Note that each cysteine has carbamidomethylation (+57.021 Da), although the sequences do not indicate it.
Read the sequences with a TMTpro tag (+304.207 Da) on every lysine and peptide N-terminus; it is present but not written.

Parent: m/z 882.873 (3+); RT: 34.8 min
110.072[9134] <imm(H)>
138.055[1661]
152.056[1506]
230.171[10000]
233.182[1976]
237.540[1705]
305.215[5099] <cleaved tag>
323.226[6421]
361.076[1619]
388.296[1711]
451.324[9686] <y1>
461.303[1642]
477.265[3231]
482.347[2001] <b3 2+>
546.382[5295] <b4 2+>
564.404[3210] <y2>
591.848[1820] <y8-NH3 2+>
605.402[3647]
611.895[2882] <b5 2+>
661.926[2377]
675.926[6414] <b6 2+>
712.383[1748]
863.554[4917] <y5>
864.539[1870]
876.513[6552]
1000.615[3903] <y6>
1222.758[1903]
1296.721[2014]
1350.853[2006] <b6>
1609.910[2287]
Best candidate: KLLQMQPAQHGEIIK
Estimated confidence: confident
Modifications: only the fixed ones
Molecular formula: C101[13C]21H207N25[15N]6O30S
Explained intensity: 51%
From protein: AP-3 complex subunit beta-2 (Ap3b2, Q9JME5)
Residues: 472-486
Species: Mus musculus
Precursor neutral mass: 2645.597 Da
Residues whose order the peaks leave open: K1-L3, P7-Q9, G11-I13

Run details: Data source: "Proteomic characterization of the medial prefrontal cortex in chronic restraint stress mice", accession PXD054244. The biological source of the sample is Mus musculus. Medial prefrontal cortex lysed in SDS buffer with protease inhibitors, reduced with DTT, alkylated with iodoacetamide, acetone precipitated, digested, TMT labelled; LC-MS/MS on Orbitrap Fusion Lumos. Experimental condition: material: medial prefrontal cortex. Protein cleavage by trypsin. Spectra were acquired on Orbitrap Fusion Lumos.